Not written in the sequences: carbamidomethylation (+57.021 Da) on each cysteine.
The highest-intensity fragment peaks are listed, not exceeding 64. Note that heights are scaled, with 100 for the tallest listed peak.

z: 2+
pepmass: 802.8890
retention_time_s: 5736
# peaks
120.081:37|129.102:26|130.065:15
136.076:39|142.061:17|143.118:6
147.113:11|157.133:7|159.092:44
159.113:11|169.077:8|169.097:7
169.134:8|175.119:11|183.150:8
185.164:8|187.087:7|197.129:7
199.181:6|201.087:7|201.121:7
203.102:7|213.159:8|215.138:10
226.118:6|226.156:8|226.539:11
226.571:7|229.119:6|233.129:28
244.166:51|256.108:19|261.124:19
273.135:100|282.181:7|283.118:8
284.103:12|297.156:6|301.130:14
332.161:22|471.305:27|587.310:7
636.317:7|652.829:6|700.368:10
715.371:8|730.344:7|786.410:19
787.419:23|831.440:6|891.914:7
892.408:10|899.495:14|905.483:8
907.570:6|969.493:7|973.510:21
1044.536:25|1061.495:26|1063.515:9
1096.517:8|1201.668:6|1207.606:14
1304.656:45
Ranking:
  NWPYAWSLLN(deam)DPK - 95%
Chemical formula: C77H105N17O21
Monoisotopic mass: 1603.7671 Da
Mass error: -2.3 ppm
Backbone bonds with an ion: 7 of 12
Organism: Fervidobacterium pennivorans
Fragment annotation: 129.102 is y1-H2O+ | 136.076 is Imm-Y | 147.113 is y1+ | 159.092 is Imm-W | 201.121 is int. SL | 226.156 is y2-H2O+ | 229.119 is int. LN(deam) | 233.129 is int. PY-CO | 244.166 is y2+ | 261.124 is int. PY | 273.135 is a2+ | 283.118 is b2-H2O+ | 284.103 is b2-NH3+ | 301.130 is b2+ | 332.161 is int. PYA | 587.310 is y5+ | 652.829 is y11++ | 787.419 is y7+ | 1044.536 is y9+ | 1207.606 is y10+ | 1304.656 is y11+

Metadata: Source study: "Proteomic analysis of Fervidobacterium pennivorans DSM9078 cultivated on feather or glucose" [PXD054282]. This sample is of Fervidobacterium pennivorans DSM 9078 origin. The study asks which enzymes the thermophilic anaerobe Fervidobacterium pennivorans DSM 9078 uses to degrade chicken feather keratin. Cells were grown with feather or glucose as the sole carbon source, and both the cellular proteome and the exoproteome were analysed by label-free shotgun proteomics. Recorded for this sample: strain: DSM 9078; genome: CP003260. Digestion protease: trypsin. For these measurements the instrument was Orbitrap Exploris 480.